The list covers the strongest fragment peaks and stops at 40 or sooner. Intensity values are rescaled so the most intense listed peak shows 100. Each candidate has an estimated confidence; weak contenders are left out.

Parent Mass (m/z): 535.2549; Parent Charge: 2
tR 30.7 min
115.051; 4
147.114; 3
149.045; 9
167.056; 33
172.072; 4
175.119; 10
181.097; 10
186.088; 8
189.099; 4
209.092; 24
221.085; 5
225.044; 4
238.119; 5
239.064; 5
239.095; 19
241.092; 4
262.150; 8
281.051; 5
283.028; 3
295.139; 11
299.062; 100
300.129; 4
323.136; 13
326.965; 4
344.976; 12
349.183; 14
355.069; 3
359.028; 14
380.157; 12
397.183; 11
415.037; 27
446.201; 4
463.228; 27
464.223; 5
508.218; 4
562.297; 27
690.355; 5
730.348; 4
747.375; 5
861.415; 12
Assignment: [-17.0265]-QPGGGQVNSSR, probability 0.99
PTMs: cyclisation to pyroglutamate on the N-terminus
Elemental formula: C42H68N16O17
Calculated monoisotopic mass: 1068.4948 Da
Error: +0.4 ppm
Backbone bonds with an ion: 8 of 10
Protein match: mRNA decay activator protein ZFP36L1 (ZFP36L1, Q07352)
Residues: 104-114
Taxon: Homo sapiens
Order not shown by the fragments: Q1-P2
Peak annotations: 172.07 = GGG internal; 175.12 = y1; 181.10 = a2; 209.09 = b2; 238.12 = a3; 262.15 = y2; 295.14 = a4; 300.13 = GGGQ internal; 323.14 = b4; 349.18 = y3; 380.16 = b5; 397.18 = PGGGQ internal; 446.20 = y4-NH3; 463.23 = y4; 508.22 = b6; 562.30 = y5; 690.36 = y6; 730.35 = y7-NH3; 747.38 = y7; 861.42 = y9

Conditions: The sample is from Homo sapiens. Experimental condition: run type: fraction series; material: post-mortem brain tissue; clinical group: dementia; fraction: ERLIC fraction 10. The protease used was trypsin. Fragmentation = HCD.